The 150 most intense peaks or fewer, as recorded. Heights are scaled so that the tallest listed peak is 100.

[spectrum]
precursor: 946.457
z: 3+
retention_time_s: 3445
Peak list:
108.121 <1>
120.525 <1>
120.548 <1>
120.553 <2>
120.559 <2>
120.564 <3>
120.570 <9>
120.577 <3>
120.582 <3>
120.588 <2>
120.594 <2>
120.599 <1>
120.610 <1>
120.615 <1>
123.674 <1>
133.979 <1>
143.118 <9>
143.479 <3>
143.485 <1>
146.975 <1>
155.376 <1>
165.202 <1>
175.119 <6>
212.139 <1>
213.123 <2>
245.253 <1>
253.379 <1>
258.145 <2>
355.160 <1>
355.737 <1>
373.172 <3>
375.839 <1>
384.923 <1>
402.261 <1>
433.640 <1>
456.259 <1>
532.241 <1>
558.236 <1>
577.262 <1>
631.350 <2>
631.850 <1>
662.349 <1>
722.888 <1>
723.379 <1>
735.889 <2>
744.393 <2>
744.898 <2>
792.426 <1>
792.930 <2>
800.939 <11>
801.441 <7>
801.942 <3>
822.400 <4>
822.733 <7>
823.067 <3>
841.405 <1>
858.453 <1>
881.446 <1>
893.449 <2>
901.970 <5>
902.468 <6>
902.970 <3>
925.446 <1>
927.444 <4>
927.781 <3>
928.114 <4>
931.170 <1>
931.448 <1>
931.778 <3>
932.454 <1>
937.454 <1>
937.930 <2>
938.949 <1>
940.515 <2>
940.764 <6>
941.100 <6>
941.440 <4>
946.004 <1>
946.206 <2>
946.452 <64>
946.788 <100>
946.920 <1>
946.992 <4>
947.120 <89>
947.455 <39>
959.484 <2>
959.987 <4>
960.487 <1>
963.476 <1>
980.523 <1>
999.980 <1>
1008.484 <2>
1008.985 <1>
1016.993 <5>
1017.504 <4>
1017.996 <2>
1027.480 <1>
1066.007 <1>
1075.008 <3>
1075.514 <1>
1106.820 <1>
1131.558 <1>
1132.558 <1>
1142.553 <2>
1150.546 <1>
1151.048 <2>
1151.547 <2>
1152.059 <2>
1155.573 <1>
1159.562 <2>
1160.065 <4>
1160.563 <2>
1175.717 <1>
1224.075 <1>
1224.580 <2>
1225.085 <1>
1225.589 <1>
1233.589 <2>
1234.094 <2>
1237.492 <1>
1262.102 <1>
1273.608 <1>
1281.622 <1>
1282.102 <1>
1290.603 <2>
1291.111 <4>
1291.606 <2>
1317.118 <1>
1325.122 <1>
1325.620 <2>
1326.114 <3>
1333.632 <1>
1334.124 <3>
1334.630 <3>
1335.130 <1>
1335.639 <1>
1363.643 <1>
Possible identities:
#1 [Carbamidomethyl]-LSDFGLDDDSDLPEFNRFPPATRR 0.80
Precursor neutral mass: 2836.349 Da
Annotated peaks: 175.119 (y1), 631.350 (y10^2+), 744.393 (y12^2+), 800.939 (y13^2+), 858.453 (y14^2+), 901.970 (y15^2+), 959.484 (y16^2+), 1016.993 (y17^2+), 1159.562 (y20^2+), 822.400 (y21^3+), 1290.603 (y22^2+), 1334.124 (y23^2+), 258.145 (b2), 373.172 (b3), 577.262 (b5), 1237.492 (b11), 735.889 (y12-NH3^2+), 792.426 (y13-NH3^2+), 893.449 (y15-NH3^2+), 1008.484 (y17-NH3^2+), 1150.546 (y20-H2O^2+), 1151.048 (y20-NH3^2+), 1224.580 (y21-NH3^2+), 1282.102 (y22-NH3^2+), 1325.122 (y23-H2O^2+), 355.160 (b3-H2O), 143.118 (a1), 946.452 (precursor^3+), 631.850 (y10^2+ iso1), 744.898 (y12^2+ iso1), 792.930 (y13-NH3^2+ iso1), 801.441 (y13^2+ iso1), 801.942 (y13^2+ iso2), 822.733 (y21^3+ iso1), 823.067 (y21^3+ iso2), 902.468 (y15^2+ iso1), 902.970 (y15^2+ iso2), 946.788 (precursor^3+ iso1), 947.120 (precursor^3+ iso2), 947.455 (precursor^3+ iso3), 959.987 (y16^2+ iso1), 960.487 (y16^2+ iso2), 1008.985 (y17-NH3^2+ iso1), 1017.504 (y17^2+ iso1), 1017.996 (y17^2+ iso2), 1151.547 (y20-NH3^2+ iso1), 1160.065 (y20^2+ iso1), 1160.563 (y20^2+ iso2), 1225.085 (y21-NH3^2+ iso1), 1225.589 (y21-NH3^2+ iso2), 1291.111 (y22^2+ iso1), 1291.606 (y22^2+ iso2), 1325.620 (y23-H2O^2+ iso1), 1326.114 (y23-H2O^2+ iso2), 1334.630 (y23^2+ iso1), 1335.130 (y23^2+ iso2), 1335.639 (y23^2+ iso3)

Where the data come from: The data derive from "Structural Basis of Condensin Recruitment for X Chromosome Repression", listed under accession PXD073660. The specimen is from Caenorhabditis elegans. Recombinant proteins cross-linked with 0.5 mM BS3, cross-linked bands excised from SDS-PAGE, in-gel trypsin digest; Vanquish Neo with 50 cm µPAC Neo column, 60 min gradient; Orbitrap Ascend DDA, stepped HCD. The sample: treatment: BS3 cross-linking; dose: 0.5 mM BS3; extract: in-gel trypsin digest of cross-linked bands. The peptides result from digestion with trypsin. The mass spectrometer was Orbitrap Ascend.